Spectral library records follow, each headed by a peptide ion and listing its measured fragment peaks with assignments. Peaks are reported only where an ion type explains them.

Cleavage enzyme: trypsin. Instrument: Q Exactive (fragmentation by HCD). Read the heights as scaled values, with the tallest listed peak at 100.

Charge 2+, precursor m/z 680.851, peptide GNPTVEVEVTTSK
1189.627 / 12 "y11"
1092.577 / 42 "y10"
991.530 / 68 "y9"
892.463 / 100 "y8"
874.453 / 17 "y8-H2O"
763.418 / 42 "y7"
664.353 / 39 "y6"
595.319 / 46 "y11 2+"
535.310 / 36 "y5"
457.229 / 10 "internal VEVE"
451.229 / 11 "b5-H2O"
436.240 / 48 "y4"
427.219 / 25 "internal PTVE"
358.161 / 11 "internal EVE"
353.143 / 24 "b4-NH3"
352.161 / 35 "b4-H2O"
335.192 / 31 "y3"
298.176 / 11 "internal PTV"
280.165 / 32 "internal PTV-H2O"
252.098 / 17 "b3-NH3"
234.145 / 29 "y2"
216.133 / 12 "y2-H2O"
172.071 / 39 "b2"
155.045 / 23 "b2-NH3"
147.113 / 38 "y1"
130.086 / 19 "y1-NH3"
129.102 / 72 "y1-H2O"
102.055 / 11 "immonium E"
Estimated confidence: confident, 99%

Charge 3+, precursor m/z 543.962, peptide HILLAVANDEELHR
983.450 / 43 "y8"
912.417 / 44 "y7"
798.376 / 49 "y6"
683.345 / 35 "y5"
665.339 / 18 "y5-H2O"
647.422 / 45 "b6"
554.304 / 36 "y4"
548.355 / 100 "b5"
477.318 / 35 "b4"
425.262 / 38 "y3"
364.234 / 21 "b3"
346.224 / 24 "b3-H2O"
312.178 / 28 "y2"
298.212 / 19 "internal LLA"
251.150 / 65 "b2"
223.155 / 89 "a2"
175.119 / 99 "y1"
Estimated confidence: confident, 99%